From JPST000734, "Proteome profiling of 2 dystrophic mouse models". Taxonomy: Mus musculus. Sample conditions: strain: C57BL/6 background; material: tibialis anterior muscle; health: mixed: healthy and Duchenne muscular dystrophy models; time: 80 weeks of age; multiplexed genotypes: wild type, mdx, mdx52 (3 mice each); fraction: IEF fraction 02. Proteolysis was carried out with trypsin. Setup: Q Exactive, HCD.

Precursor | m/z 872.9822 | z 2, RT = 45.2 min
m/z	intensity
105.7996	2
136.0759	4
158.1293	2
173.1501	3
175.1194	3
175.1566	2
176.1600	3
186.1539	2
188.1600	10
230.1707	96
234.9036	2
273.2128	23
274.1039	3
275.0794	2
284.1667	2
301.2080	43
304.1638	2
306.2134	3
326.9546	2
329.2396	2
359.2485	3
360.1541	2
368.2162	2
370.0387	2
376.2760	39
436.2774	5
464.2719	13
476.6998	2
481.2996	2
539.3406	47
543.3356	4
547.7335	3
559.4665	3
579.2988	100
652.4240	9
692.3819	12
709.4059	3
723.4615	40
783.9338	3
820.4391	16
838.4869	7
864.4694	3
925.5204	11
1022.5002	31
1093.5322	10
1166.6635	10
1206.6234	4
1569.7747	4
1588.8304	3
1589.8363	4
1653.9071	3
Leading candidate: [+229.1629]-AYDLQSDAIYK[+229.1629] (confident, 99%)
Formula: C74[13C]8H127N15[15N]2O24 | Calculated monoisotopic mass: 1743.9449 Da | Bond coverage: 10 of 10 | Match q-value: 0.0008 | Species: Mus musculus | Neutral mass: 1743.950 Da
Assigned peaks:
- Imm-Y, 136.08
- cleaved tag, 230.17
- a1, 273.21
- int. SDA, 274.10
- b1, 301.21
- y1-NH3, 359.25
- y1, 376.28
- a2, 436.28
- b2, 464.27
- y2, 539.34
- b3, 579.30
- y3, 652.42
- b4, 692.38
- y4, 723.46
- b5, 820.44
- y5, 838.49
- parent-NH3++, 864.47
- y6, 925.52
- b7, 1022.50
- b8, 1093.53
- y8, 1166.66
- b9, 1206.62